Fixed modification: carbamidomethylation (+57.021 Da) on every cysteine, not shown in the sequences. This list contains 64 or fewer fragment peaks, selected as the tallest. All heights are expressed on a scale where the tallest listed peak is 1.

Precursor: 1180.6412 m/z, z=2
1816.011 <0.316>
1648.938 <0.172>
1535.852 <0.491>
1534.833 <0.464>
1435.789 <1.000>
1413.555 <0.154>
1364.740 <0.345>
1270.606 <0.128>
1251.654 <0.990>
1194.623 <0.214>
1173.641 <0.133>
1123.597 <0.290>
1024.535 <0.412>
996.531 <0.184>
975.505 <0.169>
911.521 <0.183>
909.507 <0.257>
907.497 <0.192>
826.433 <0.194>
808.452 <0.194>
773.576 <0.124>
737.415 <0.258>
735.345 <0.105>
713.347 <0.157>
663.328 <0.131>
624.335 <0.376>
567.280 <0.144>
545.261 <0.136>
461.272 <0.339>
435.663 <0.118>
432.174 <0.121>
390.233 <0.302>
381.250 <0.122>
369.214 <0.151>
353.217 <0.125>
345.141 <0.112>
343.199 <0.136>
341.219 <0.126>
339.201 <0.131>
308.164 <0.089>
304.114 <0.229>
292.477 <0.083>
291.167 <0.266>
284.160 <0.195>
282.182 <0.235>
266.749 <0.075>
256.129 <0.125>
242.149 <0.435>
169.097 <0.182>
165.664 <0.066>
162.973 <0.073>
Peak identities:
| m/z | ion |
|---|---|
| 291.167 | y3 |
| 390.233 | y4 |
| 461.272 | y5 |
| 624.335 | y6 |
| 737.415 | y7 |
| 808.452 | y8 |
| 909.507 | y9 |
| 1024.535 | y10 |
| 1123.597 | y11 |
| 1194.623 | y12 |
| 1251.654 | y13 |
| 1364.740 | y14 |
| 1435.789 | y15 |
| 1534.833 | y16 |
| 1816.011 | y19 |
| 242.149 | b2 |
| 343.199 | b3 |
| 545.261 | b5 |
| 713.347 | b7 |
| 826.433 | b8 |
| 996.531 | b10 |
| 907.497 | b9-H2O |
| 169.097 | PA internal |
| 256.129 | SPA internal |
| 282.182 | PAL internal |
| 304.114 | TDS internal |
| 341.219 | VALG internal |
| 345.141 | QTD internal |
| 369.214 | SPAL internal |
| 381.250 | PALV internal |
| 432.174 | QTDS internal |
Suggested sequence: LQTDSPALVALGAVDTALYAVGSK
Assignment confidence: 99%
Molecular formula: C105H174N26O35; Theoretical neutral mass: 2359.2635 Da; Intensity explained: 75%; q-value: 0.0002; Measured neutral mass: 2359.268 Da

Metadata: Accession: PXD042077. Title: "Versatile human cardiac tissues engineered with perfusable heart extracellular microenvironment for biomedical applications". Taxon: Sus scrofa domesticus. Porcine hearts decellularized and processed to ECM hydrogel; bottom-up proteomics digestion; LC-MS/MS on Q Exactive HF. Experimental condition: material: decellularized heart extracellular matrix hydrogel. Proteins were proteolysed with trypsin. MS/MS on Q Exactive HF, fragmentation by HCD.